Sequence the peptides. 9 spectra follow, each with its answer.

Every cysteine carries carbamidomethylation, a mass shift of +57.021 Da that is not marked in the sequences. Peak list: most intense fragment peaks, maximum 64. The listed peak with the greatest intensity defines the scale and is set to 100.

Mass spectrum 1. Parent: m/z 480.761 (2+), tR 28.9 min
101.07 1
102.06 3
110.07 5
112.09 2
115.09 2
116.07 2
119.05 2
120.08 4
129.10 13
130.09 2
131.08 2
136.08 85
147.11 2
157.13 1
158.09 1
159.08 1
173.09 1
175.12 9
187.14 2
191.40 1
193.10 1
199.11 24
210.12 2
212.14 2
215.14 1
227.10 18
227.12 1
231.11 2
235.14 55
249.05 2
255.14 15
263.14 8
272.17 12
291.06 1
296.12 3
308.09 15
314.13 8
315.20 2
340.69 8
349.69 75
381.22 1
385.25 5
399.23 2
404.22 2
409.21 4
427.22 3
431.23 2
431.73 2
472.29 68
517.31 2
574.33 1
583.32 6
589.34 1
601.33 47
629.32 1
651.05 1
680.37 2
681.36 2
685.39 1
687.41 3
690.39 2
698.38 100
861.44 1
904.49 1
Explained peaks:
175.12	y1 +R
272.17	y2 +P
385.25	y3 +I
472.29	y4 +S
601.33	y5 +E
698.38	y6 +P
349.69	y6++
861.44	y7 +Y
431.23	y7++
263.14	b2 +VY
158.09	y1-NH3
255.14	y2-NH3
583.32	y5-H2O
680.37	y6-H2O
340.69	y6-H2O++
235.14	a2
199.11	PE-CO internal
227.10	PE internal
296.12	PES-H2O internal
314.13	PES internal
427.22	PESI internal
102.06	E immonium
112.09	R-NH3 immonium
136.08	Y immonium
431.73	y7++ isotope
Sequences that fit:
1. VYPESIPR: 0.99
Formula: C44H69N11O13 | Intensity explained: 85% | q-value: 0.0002 | Protein: RPA-related protein RADX (RADX, Q6NSI4) | Taxon: Homo sapiens | Observed mass: 959.507 Da | Residues the ladder does not order: none

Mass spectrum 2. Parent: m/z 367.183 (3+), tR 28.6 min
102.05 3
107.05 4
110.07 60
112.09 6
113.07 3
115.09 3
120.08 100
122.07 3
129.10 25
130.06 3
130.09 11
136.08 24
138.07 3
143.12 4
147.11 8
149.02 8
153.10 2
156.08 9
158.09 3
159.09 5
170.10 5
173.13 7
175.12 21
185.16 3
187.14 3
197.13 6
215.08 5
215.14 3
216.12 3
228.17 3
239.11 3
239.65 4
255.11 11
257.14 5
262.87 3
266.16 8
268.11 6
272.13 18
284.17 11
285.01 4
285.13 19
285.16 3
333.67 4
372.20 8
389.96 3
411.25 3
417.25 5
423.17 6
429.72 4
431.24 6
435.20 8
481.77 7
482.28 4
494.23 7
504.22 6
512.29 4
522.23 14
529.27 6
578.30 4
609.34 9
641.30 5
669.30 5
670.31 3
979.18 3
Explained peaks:
147.11	y1 +K
284.17	y2 +H
431.24	y3 +F
216.12	y3++
578.30	y4 +F
272.13	b2 +DR
435.20	b3 +Y
522.23	b4 +S
669.30	b5 +F
129.10	y1-H2O
130.09	y1-NH3
266.16	y2-H2O
255.11	b2-NH3
504.22	b4-H2O
641.30	a5
257.14	FH-CO internal
285.13	FH internal
110.07	H immonium
112.09	R-NH3 immonium
120.08	F immonium
136.08	Y immonium
Sequences that fit:
1. DRYSFFHK: 0.99
Formula: C52H70N14O13 | Intensity explained: 63% | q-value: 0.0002 | Protein: Dynein axonemal assembly factor 5 (DNAAF5, Q86Y56) | Taxon: Homo sapiens | Observed mass: 1098.527 Da | Residues the ladder does not order: D1-R2

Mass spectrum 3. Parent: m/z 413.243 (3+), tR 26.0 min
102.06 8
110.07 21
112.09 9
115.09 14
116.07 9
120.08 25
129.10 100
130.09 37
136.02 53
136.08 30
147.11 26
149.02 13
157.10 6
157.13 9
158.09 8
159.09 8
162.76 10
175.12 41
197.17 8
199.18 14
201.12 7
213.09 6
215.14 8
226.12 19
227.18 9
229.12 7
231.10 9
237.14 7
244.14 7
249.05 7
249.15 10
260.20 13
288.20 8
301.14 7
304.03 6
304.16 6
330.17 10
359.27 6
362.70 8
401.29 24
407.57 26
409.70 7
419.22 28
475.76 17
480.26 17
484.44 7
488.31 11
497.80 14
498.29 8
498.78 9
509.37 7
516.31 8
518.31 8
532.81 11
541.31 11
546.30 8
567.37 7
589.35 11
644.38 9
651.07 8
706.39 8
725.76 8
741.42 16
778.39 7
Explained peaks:
175.12	y1 +R
288.20	y2 +I
401.29	y3 +L
516.31	y4 +D
644.38	y5 +Q
741.42	y6 +P
497.80	y8++ +PR
541.31	y9++ +S
244.14	b2 +RS
249.15	b4++ +PR
419.22	b7++ +PQD
475.76	b8++ +L
158.09	y1-NH3
362.70	y6-NH3++
532.81	y9-NH3++
480.26	b4-NH3
407.57	prec-NH3+++
112.09	R-NH3 immonium
Sequences that fit:
1. RSPRPQDLIR: 0.99
Formula: C52H92N20O15 | Intensity explained: 30% | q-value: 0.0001 | Protein: Signal recognition particle subunit SRP68 (SRP68, Q9UHB9) | Taxon: Homo sapiens | Observed mass: 1236.707 Da | Residues the ladder does not order: P3-R4

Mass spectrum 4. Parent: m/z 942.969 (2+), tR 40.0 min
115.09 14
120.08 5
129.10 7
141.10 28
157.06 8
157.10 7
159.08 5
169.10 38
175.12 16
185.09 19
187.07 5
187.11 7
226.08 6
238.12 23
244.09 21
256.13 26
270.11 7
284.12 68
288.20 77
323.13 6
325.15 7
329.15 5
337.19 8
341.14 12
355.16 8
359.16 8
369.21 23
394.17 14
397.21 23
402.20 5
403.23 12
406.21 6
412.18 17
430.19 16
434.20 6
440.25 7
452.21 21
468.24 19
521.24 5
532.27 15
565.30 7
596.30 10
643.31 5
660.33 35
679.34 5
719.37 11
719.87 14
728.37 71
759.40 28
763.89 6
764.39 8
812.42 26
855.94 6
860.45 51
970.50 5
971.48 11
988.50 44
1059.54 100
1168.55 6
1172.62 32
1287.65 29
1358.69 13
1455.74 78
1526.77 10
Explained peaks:
175.12	y1 +R
288.20	y2 +L
403.23	y3 +D
532.27	y4 +E
660.33	y5 +Q
759.40	y6 +V
860.45	y7 +T
988.50	y8 +Q
1059.54	y9 +A
1172.62	y10 +I
1287.65	y11 +D
1358.69	y12 +A
1455.74	y13 +P
728.37	y13++
1526.77	y14 +A
763.89	y14++
812.42	y15++ +P
855.94	y16++ +S
359.16	b4
430.19	b5 +A
643.31	y5-NH3
970.50	y8-H2O
971.48	y8-NH3
719.37	y13-H2O++
719.87	y13-NH3++
157.06	b2-H2O
244.09	b3-H2O
341.14	b4-H2O
412.18	b5-H2O
402.20	a5
141.10	PA-CO internal
157.10	SP-CO internal
159.08	AD-CO internal
169.10	PA internal
185.09	SP internal
187.07	AD internal
238.12	SPA-H2O internal
256.13	SPA internal
284.12	PAD internal
337.19	PAPA internal
355.16	APAD internal
397.21	PADI internal
452.21	PAPAD internal
468.24	PADIA internal
565.30	PAPADI internal
596.30	PADIAQ internal
764.39	y14++ isotope
Sequences that fit:
1. SSSPAPADIAQTVQEDLR: 0.99
Formula: C78H129N23O31 | Intensity explained: 89% | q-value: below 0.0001 | Protein: Ras GTPase-activating protein-binding protein 1 (G3BP1, Q13283) | Taxon: Homo sapiens | Observed mass: 1883.923 Da | Residues the ladder does not order: none

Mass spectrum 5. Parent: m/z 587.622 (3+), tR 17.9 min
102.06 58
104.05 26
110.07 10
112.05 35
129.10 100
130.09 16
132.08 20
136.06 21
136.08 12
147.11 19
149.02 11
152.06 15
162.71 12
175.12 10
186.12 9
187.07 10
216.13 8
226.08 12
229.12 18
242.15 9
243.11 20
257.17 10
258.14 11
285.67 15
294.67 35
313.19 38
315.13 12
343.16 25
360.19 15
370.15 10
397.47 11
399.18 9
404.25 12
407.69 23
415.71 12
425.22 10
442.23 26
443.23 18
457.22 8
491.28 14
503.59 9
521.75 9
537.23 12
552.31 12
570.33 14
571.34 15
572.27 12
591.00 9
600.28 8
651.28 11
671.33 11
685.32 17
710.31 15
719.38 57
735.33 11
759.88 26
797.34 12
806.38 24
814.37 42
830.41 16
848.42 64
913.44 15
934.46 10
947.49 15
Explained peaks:
147.11	y1 +K
404.25	y3 +KE
491.28	y4 +S
294.67	y5++ +P
719.38	y6 +M
360.19	y6++
848.42	y7 +E
947.49	y8 +V
759.88	y13++
243.11	b2 +NQ
685.32	b6
343.16	b6++
814.37	b7 +E
407.69	b7++
913.44	b8 +V
457.22	b8++
129.10	y1-H2O
130.09	y1-NH3
258.14	y2-H2O
570.33	y5-H2O
285.67	y5-H2O++
830.41	y7-H2O
415.71	y7-H2O++
226.08	b2-NH3
797.34	b7-NH3
399.18	b7-NH3++
186.12	KG internal
216.13	SK internal
229.12	EV internal
313.19	PSK internal
315.13	GQE internal
443.23	KGQE internal
102.06	E immonium
104.05	M immonium
Sequences that fit:
1. NQKGQEEVEMPSKEK: 0.99
Formula: C72H121N21O28S | Intensity explained: 67% | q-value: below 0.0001 | Protein: Protein RRP5 homolog (PDCD11, Q14690) | Taxon: Homo sapiens | Observed mass: 1759.844 Da | Residues the ladder does not order: N1-Q2, K3-E6, K13-E14

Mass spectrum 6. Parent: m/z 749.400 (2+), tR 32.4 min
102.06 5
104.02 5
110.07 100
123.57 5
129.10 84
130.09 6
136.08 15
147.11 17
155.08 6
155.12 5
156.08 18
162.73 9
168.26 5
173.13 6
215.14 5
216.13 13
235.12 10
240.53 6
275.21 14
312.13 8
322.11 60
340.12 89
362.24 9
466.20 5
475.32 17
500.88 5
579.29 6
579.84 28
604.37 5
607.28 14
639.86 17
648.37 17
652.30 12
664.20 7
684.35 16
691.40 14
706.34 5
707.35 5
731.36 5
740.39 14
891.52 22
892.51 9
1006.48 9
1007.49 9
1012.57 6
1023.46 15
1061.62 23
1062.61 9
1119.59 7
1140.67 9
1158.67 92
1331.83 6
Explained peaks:
147.11	y1 +K
275.21	y2 +K
362.24	y3 +S
475.32	y4 +L
691.40	y6 +TD
891.52	y8 +SI
1061.62	y10 +GI
1158.67	y11 +P
579.84	y11++
648.37	y12++ +H
340.12	b3 +SDH
607.28	b6 +PGI
1023.46	b10
129.10	y1-H2O
130.09	y1-NH3
1140.67	y11-H2O
639.86	y12-NH3++
322.11	b3-H2O
312.13	a3
579.29	a6
740.39	prec-H2O++
155.08	PG internal
215.14	IT internal
216.13	SK internal
235.12	HP internal
110.07	H immonium
Sequences that fit:
1. SDHPGISITDLSKK: 0.99
Formula: C64H108N18O23 | Intensity explained: 78% | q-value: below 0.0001 | Protein: FACT complex subunit SSRP1 (SSRP1, Q08945) | Taxon: Homo sapiens | Observed mass: 1496.785 Da | Residues the ladder does not order: S1-D2, G5-I6, S7-I8, T9-D10

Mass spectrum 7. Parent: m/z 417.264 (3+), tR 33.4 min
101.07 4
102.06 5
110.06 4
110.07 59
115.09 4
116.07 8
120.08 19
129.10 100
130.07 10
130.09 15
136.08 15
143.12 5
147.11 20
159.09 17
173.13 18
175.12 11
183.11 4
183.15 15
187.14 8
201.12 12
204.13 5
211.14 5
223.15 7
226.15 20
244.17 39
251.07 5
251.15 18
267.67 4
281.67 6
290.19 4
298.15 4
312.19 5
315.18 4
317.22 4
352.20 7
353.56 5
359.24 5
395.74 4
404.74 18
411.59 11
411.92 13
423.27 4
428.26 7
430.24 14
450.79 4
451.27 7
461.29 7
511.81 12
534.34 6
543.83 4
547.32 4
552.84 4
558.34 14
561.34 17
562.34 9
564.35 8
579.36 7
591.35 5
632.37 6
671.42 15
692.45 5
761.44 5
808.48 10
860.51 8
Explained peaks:
147.11	y1 +K
244.17	y2 +P
430.24	y3 +W
558.34	y4 +K
671.42	y5 +I
808.48	y6 +H
404.74	y6++
461.29	y7++ +L
511.81	y8++ +T
561.34	y9++ +V
579.36	b5
290.19	b5++
692.45	b6 +I
129.10	y1-H2O
130.09	y1-NH3
226.15	y2-H2O
211.14	b2-NH3
312.19	b3-NH3
562.34	b5-NH3
281.67	b5-NH3++
543.83	b9-NH3++
411.59	prec-NH3+++
173.13	VT-CO internal
183.11	VT-H2O internal
201.12	VT internal
223.15	LH-CO internal
251.15	LH internal
315.18	KW internal
352.20	TLH internal
428.26	IKW internal
451.27	VTLH internal
110.07	H immonium
159.09	W immonium
411.92	prec-NH3+++ isotope
Sequences that fit:
1. KVTLHIKWPK: 0.99
Formula: C61H100N16O12 | Intensity explained: 73% | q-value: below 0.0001 | Protein: ATP-dependent RNA helicase DHX30 (DHX30, Q7L2E3) | Taxon: Homo sapiens | Observed mass: 1248.770 Da | Residues the ladder does not order: none

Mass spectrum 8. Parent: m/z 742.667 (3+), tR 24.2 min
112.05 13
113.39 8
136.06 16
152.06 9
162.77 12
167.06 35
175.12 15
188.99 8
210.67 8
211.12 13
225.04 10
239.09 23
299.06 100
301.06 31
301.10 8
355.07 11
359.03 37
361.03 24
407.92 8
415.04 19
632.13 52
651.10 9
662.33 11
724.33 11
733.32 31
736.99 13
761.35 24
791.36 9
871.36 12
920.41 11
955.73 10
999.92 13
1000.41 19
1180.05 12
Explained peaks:
175.12	y1 +R
662.33	y6
791.36	y7 +E
920.41	y8 +E
733.32	y12++
871.36	y14++ +FE
999.92	y16++ +QE
761.35	b6
211.12	b2-NH3
736.99	prec-NH3+++
Sequences that fit:
1. ARQEFEERMEEESQSQGR: 0.90
Formula: C88H140N30O36S | Intensity explained: 24% | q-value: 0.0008 | Protein: Structural maintenance of chromosomes protein 1A (SMC1A, Q14683) | Taxon: Homo sapiens | Observed mass: 2224.979 Da | Residues the ladder does not order: A1-R2, Q3-E4, F5-E6, E7-E10, S13-G17

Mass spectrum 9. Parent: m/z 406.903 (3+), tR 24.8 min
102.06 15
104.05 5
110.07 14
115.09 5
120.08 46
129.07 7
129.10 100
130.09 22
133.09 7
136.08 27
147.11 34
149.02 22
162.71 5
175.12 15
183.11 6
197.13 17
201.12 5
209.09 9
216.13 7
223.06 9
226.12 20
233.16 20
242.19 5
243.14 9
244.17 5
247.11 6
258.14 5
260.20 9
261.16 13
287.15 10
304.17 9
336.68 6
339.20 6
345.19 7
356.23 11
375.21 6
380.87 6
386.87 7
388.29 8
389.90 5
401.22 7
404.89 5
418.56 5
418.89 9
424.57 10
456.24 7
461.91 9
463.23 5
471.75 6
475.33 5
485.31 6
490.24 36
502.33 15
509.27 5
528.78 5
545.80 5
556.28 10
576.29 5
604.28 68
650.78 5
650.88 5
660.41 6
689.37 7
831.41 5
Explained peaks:
147.11	y1 +K
260.20	y2 +L
388.29	y3 +K
502.33	y4 +N
304.17	b2 +FR
375.21	b3 +A
490.24	b4 +D
604.28	b5 +N
831.41	b7 +LN
129.10	y1-H2O
130.09	y1-NH3
242.19	y2-H2O
485.31	y4-NH3
287.15	b2-NH3
401.22	prec-NH3+++
356.23	LNK internal
120.08	F immonium
Sequences that fit:
1. FRADNLNKLK: 0.99
Formula: C54H91N17O15 | Intensity explained: 49% | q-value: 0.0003 | Protein: Serine--tRNA ligase, cytoplasmic (SARS1, P49591) | Taxon: Homo sapiens | Observed mass: 1217.687 Da | Residues the ladder does not order: F1-R2

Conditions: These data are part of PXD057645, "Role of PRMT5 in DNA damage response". The sample analysed here came from Homo sapiens. Experimental condition: treatment: untreated. The protein sample was treated with trypsin for digestion. Instrument and fragmentation method: Orbitrap Exploris 240, HCD.